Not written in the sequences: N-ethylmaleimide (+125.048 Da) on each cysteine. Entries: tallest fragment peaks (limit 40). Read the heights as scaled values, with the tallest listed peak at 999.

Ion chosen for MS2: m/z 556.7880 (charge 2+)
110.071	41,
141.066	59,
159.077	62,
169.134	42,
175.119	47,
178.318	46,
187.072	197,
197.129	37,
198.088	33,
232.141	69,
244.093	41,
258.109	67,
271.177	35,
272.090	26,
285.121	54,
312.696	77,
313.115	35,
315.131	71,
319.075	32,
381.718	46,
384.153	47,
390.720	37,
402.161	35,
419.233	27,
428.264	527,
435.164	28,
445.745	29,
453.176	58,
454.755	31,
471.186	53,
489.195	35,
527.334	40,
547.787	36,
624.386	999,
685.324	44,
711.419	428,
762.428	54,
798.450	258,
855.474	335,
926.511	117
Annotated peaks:
y1: 175.119
y2: 232.141
y4: 428.264
y5: 527.334
y6: 624.386
y6++: 312.696
y7: 711.419
y8: 798.450
y9: 855.474
y10: 926.511
b2: 187.072
b3: 258.109
b4: 315.131
b5: 402.161
b6: 489.195
b8: 685.324
y8-H2O++: 390.720
y9-H2O++: 419.233
y10-H2O++: 454.755
b5-H2O: 384.153
b6-H2O: 471.186
a2: 159.077
parent-H2O++: 547.787
int. PV-CO: 169.134
int. PV: 197.129
int. DAG: 244.093
Candidate: ADAGSSPVPVGR
Confidence: 99%
Formula: C46H77N15O17
Error: -0.7 ppm
Intensity explained: 87%

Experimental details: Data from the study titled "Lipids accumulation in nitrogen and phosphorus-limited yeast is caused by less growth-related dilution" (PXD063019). Species listed for the study: Yarrowia lipolytica and Rhodotorula toruloides. Sample conditions: strain: IFO0880; material: cells; method: label-free data-dependent acquisition, Orbitrap Fusion Lumos. Protein cleavage by trypsin. Fragmentation technique: HCD.